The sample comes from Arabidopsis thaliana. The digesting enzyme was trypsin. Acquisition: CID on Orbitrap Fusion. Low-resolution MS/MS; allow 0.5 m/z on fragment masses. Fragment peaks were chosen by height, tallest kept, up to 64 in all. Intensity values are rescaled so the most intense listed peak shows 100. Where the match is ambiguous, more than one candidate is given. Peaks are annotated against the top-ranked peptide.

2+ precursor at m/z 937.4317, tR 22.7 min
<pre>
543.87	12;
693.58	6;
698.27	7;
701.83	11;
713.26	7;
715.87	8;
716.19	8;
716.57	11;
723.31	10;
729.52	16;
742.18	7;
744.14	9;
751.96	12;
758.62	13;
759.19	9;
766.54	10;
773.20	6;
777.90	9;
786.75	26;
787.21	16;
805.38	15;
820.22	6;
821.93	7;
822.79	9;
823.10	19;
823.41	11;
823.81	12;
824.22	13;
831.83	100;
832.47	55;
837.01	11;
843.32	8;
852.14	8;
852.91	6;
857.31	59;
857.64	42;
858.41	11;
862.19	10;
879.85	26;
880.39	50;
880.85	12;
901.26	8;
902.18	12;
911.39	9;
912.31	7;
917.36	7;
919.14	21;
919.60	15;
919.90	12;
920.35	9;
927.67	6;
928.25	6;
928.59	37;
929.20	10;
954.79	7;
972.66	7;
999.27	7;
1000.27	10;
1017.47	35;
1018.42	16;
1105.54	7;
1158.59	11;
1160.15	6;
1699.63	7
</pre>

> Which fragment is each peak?
m/z 857.31: y7
m/z 972.66: y8 +D
m/z 1158.59: y10 +GE
m/z 758.62: y14 2+
m/z 787.21: y15 2+ +G
m/z 880.39: y17 2+ +GE
m/z 716.19: b8
m/z 773.20: b9 +G
m/z 902.18: b10 +E
m/z 1017.47: b11 +D
m/z 1699.63: b17
m/z 698.27: b8-H2O
m/z 999.27: b11-H2O
m/z 1000.27: b11-NH3
m/z 928.59: parent-H2O 2+
m/z 929.20: parent-NH3 2+
m/z 1018.42: b11 isotope

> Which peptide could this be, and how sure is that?
1) DGEGGGKDGEDPEQSKLR, probability 0.99

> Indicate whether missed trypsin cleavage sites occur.
2 missed, following K7 and K16.

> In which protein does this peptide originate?
Protein SUPPRESSOR OF K(+) TRANSPORT GROWTH DEFECT 1 (SKD1, Q9ZNT0), residues 98 to 115.